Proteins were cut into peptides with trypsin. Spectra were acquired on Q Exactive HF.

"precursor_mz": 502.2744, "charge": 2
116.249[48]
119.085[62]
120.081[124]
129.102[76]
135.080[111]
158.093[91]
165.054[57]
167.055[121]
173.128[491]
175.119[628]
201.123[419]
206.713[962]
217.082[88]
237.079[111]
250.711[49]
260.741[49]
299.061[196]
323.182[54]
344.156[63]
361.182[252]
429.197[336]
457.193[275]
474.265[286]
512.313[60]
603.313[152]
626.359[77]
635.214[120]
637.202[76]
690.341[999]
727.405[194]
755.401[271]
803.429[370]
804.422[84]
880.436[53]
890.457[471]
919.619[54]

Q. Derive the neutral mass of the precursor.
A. With 1.00728 as the proton mass, (m/z − 1.00728) × 2 = 1002.534 Da.

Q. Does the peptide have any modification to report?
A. No reportable modification.

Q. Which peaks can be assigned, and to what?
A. [(175.119, "y1 +R"), (361.182, "y3 +AD"), (474.265, "y4 +L"), (603.313, "y5 +E"), (690.341, "y6 +S"), (803.429, "y7 +I"), (890.457, "y8 +S"), (201.123, "b2 +LS"), (158.093, "y1-NH3"), (344.156, "y3-NH3"), (173.128, "a2"), (217.082, "internal SE"), (429.197, "internal ELAD")]

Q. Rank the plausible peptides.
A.
1. LSISELADR - 99%

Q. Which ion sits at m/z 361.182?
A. m/z 361.182 is y3: the last 3 residues (ADR), charge 1+.

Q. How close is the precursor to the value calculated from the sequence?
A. The error is -0.3 ppm, given a calculated m/z of 502.2746.

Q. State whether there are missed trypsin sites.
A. The peptide contains none.

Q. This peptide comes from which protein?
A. Transcriptional regulatory protein, asnC family (PF0739, Q8U2U0), residues 81 to 89 (other genes whose proteins hold it: 1).